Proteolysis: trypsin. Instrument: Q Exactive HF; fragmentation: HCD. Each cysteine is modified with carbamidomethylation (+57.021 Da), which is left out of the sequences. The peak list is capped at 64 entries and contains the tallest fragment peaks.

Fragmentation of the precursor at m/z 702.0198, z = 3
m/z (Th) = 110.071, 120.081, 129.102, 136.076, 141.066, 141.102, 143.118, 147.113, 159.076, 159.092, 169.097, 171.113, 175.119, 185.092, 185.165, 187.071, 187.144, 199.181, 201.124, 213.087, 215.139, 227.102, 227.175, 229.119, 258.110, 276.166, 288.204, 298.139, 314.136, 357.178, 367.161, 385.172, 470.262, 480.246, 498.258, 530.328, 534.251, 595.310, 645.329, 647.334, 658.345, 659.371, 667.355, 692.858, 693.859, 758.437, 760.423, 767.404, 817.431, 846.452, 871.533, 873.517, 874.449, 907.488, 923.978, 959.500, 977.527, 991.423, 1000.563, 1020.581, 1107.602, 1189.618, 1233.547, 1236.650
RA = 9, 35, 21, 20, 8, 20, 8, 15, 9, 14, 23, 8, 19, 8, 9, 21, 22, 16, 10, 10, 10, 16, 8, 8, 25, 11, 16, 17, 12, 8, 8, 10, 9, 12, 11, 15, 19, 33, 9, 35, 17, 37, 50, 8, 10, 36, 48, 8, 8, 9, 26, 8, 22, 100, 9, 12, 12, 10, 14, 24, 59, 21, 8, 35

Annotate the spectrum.
y1 175.119, y2 288.204, y4 530.328, y5 659.371, y6 758.437, y7 871.533, y8 1000.563, y14 2+ 874.449, y15 2+ 923.978, y16 2+ 959.500, b2 187.071, b3 258.110, b4 357.178, b9 991.423, b11 1233.547, a2 159.076

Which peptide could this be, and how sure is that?
ADAVDDKEM[Oxidation]LELVELEIR (prob. 99%)
Probable second peptide in the scan: APESLFLLEETR, charge 2, m/z 702.88; its peaks: b2 169.097, y2 276.166, b3 298.139, b4 385.172, b5 498.258, y4 534.251, b6 645.329, y5 647.334, y6 760.423, y7 907.488, y8 1020.581, y9 1107.602, y10 1236.650